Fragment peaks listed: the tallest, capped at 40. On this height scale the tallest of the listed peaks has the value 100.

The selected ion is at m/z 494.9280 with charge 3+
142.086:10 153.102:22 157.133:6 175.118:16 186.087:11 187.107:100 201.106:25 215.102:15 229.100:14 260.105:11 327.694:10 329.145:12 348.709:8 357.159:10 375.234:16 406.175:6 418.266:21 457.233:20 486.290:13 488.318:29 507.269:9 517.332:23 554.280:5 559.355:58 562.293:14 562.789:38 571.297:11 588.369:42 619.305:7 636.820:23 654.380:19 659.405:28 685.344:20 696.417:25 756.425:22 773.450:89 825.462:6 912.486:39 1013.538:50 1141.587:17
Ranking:
- IPMQTSEHALTVR - 99%
Chemical formula: C63H107N19O20S; Precursor mass error: -2.6 ppm; Explained intensity: 50%; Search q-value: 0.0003; Neutral mass: 1481.762 Da; Order not fixed by the main ion series: T11-V12
Ions assigned:
175.118  y1
201.106  internal-PM-CO
229.100  internal-PM
260.105  internal-MQ
348.709  y6²⁺
357.159  internal-PMQ
375.234  y3
457.233  y12³⁺
488.318  y4
507.269  y9²⁺
559.355  y5
562.293  y10-H2O²⁺
562.789  y10-NH3²⁺
571.297  b5
636.820  y11²⁺
685.344  y12²⁺
696.417  y6
825.462  y7
912.486  y8
1013.538  y9
1141.587  y10
Probable second peptide in the scan: DVNAAVGTIK, 2+, precursor 494.28. Ions: b2 215.102, b3 329.145, y4 418.266, y5 517.332, y6 588.369, y7 659.405, y8 773.450

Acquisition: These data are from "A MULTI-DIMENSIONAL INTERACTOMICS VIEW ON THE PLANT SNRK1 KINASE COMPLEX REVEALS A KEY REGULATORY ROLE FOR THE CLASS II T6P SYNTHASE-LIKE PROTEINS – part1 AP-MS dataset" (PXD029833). The material is from Arabidopsis thaliana. enzyme=trypsin.